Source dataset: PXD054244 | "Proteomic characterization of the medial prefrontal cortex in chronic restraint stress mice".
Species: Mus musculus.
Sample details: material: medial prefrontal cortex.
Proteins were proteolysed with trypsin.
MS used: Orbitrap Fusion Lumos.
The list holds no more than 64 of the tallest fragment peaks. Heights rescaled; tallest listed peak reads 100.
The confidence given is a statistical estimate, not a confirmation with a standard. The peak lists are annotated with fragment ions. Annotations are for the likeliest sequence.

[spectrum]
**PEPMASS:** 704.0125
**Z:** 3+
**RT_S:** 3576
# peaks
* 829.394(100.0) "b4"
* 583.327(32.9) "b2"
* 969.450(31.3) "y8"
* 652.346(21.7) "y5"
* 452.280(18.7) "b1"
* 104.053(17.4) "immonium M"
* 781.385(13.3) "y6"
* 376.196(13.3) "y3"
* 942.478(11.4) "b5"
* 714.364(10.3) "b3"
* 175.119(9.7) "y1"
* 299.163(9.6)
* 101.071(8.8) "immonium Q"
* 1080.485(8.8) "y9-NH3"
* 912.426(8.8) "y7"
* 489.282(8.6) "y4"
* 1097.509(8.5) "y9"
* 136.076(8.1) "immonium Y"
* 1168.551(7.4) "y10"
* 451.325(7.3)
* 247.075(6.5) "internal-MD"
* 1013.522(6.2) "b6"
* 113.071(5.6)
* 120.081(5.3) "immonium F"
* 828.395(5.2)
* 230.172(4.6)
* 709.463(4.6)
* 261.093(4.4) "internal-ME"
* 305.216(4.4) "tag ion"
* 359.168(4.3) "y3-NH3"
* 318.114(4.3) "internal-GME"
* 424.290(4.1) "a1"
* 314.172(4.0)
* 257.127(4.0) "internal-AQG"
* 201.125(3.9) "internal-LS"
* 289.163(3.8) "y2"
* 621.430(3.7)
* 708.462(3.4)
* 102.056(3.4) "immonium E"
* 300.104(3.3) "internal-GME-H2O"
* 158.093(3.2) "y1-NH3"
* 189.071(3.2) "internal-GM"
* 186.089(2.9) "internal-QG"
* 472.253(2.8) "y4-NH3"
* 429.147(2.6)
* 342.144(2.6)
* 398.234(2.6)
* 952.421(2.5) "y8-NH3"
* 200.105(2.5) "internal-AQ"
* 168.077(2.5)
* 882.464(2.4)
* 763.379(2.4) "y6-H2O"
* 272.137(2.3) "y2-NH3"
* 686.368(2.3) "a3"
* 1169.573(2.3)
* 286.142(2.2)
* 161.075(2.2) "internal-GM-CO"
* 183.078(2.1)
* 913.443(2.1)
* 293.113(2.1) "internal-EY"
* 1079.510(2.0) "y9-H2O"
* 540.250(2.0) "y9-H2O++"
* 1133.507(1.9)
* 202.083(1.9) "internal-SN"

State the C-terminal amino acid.
Residue: arginine (R).

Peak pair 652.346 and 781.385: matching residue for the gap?
A difference of 129.039 is observed; it matches glutamate (E), residue mass 129.043.

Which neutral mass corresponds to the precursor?
Computed: 2109.016 Da. Method: (m/z − 1.00728) × 3.

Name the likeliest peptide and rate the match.
[TMTpro]-FMMDIAQGMEYLSNR
Match confidence: 0.99

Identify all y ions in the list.
y1, y2, y3, y4, y5, y6, y7, y8, y9 and y10.

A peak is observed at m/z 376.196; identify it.
The peak at m/z 376.196 belongs to y3, i.e. the last 3 residues (SNR), charge 1+.

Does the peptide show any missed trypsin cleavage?
None were missed.